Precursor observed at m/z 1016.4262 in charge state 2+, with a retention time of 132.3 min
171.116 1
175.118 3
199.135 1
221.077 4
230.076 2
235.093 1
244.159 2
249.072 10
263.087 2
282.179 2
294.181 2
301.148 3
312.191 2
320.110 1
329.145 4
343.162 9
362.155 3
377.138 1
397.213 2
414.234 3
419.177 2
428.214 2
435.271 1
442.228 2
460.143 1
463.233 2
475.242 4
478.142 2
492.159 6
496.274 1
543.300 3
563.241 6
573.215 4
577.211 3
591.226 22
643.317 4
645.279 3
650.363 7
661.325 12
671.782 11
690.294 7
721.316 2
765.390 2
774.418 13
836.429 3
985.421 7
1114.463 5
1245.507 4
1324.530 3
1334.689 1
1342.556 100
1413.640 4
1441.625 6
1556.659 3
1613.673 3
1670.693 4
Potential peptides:
#1 VC[Methylthio]LGGDVPMEC[Methylthio]ADSQFIR | almost certain
Modified residues: methylthio (MMTS) blocking on C2 and methylthio (MMTS) blocking on C11; Monoisotopic mass: 2030.8392 Da; Explained intensity: 72%; Bonds covered: 14 of 17; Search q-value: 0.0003; Protein match: PAN domain protein (HPBE_LOCUS12, A0A183F1S4); Position in protein: 146-163; Organism: Heligmosomoides polygyrus; Observed mass: 2030.838 Da; Residues the ladder does not order: V1-C2, S14-Q15, F16-I17
Interpreted peaks: 175.12 [y1]; 435.27 [y3]; 650.36 [y5]; 765.39 [y6]; 836.43 [y7]; 985.42 [y8]; 1114.46 [y9]; 1245.51 [y10]; 1342.56 [y11]; 671.78 [y11(2+)]; 1441.63 [y12]; 721.32 [y12(2+)]; 1556.66 [y13]; 1613.67 [y14]; 1670.69 [y15]; 249.07 [b2]; 362.16 [b3]; 419.18 [b4]; 591.23 [b6]; 690.29 [b7]; 573.22 [b6-H2O]; 221.08 [a2]; 230.08 [int GGD]; 235.09 [int C[Methylthio]L-CO]; 263.09 [int C[Methylthio]L]; 320.11 [int C[Methylthio]LG]; 329.15 [int GGDV]; 343.16 [int LGGD]

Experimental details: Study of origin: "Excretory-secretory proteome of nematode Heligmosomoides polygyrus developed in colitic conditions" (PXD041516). Origin (species): Heligmosomoides polygyrus bakeri. Proteins were proteolysed with trypsin. These spectra were measured on LTQ Orbitrap Elite.